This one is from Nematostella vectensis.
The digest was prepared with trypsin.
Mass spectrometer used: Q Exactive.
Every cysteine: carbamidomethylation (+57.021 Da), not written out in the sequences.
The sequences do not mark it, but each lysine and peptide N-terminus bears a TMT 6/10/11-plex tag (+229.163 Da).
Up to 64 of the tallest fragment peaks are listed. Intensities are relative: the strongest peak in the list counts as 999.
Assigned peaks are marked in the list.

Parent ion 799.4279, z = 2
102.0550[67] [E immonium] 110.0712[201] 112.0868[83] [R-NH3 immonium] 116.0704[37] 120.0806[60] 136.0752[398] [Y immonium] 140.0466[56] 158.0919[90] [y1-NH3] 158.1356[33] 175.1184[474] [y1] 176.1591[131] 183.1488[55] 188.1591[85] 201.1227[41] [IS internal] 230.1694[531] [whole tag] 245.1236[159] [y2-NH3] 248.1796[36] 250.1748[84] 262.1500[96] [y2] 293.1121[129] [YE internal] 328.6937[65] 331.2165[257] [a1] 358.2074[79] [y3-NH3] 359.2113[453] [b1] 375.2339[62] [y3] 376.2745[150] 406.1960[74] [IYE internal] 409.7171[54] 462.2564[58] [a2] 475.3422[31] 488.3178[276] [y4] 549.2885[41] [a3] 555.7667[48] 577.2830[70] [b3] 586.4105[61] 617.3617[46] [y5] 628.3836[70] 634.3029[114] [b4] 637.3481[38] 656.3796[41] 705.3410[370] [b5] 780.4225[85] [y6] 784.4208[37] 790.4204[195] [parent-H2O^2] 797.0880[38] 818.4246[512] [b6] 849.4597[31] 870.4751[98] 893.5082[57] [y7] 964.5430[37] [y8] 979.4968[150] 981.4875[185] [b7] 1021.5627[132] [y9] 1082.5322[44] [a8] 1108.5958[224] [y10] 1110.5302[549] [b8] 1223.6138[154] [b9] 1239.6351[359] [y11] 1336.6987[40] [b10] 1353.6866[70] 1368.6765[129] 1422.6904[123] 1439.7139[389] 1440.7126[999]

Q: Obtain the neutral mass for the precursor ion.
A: From (m/z − 1.00728) × 2 we get 1596.841 Da.

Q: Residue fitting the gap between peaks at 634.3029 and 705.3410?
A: The spacing of 71.0381 matches alanine (A), whose residue mass is 71.0371.

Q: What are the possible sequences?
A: EMSGAIYEIISR
ID confidence: 99%

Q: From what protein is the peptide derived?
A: FACT complex subunit SSRP1 (NEMVEDRAFT_v1g110962, A7SAG6), residues 296 to 307.

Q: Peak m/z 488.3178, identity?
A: You are looking at y4 at m/z 488.3178, which corresponds to the last 4 residues (IISR), charge 1+.

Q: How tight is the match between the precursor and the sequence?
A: Theoretical m/z = 799.4265, thus error = +1.8 ppm.

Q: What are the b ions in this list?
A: b1, b3, b4, b5, b6, b7, b8, b9 and b10.